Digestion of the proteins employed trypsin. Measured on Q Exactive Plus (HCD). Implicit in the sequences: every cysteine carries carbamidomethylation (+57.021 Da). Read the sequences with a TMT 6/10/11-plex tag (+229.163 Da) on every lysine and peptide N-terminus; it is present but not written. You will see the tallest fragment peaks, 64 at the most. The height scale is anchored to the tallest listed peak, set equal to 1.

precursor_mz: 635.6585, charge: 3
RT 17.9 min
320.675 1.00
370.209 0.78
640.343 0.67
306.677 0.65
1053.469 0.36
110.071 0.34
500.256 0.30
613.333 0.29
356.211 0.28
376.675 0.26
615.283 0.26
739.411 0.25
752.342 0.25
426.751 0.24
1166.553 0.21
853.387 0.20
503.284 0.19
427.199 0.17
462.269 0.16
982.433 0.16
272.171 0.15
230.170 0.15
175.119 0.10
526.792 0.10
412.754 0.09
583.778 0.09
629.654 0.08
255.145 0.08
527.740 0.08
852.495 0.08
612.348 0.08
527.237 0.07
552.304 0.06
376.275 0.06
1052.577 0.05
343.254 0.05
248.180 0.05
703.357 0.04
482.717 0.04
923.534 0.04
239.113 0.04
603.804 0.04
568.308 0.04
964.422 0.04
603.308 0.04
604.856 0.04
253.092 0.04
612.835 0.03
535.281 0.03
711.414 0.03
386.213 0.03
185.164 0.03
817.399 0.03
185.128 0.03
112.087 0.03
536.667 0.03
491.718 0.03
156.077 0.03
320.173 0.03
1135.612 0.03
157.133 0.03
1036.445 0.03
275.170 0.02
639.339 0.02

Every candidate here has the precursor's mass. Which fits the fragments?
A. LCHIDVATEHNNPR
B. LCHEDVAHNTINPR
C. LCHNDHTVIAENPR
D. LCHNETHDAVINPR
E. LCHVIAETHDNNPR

E
b and y ions matched to peaks: 10 for A, 8 for B, 9 for C, 8 for D and 29 for E.

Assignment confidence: 99%
Peak assignments: y1 175.12; y2 272.17; y3 386.21; y4 500.26; y5 615.28; y6 752.34; y6^2 376.68; y7 853.39; y7^2 427.20; y8 982.43; y8^2 491.72; y9 1053.47; y9^2 527.24; y10 1166.55; y10^2 583.78; b1 343.25; b2 503.28; b3 640.34; b3^2 320.68; b4 739.41; b4^2 370.21; b5 852.50; b5^2 426.75; b6 923.53; b6^2 462.27; b7 1052.58; b7^2 526.79; b10^2 703.36; b12^2 817.40; y2-NH3 255.15; y8-H2O 964.42; y8-H2O^2 482.72; y9-NH3 1036.45; b8-H2O 1135.61; b8-H2O^2 568.31; a3 612.35; a4 711.41; prec-H2O^3 629.65; IA-CO internal 157.13; IA internal 185.13; TH internal 239.11; HD internal 253.09; imm. H 110.07; imm. R-NH3 112.09; intact tag 230.17; y9^2 iso1 527.74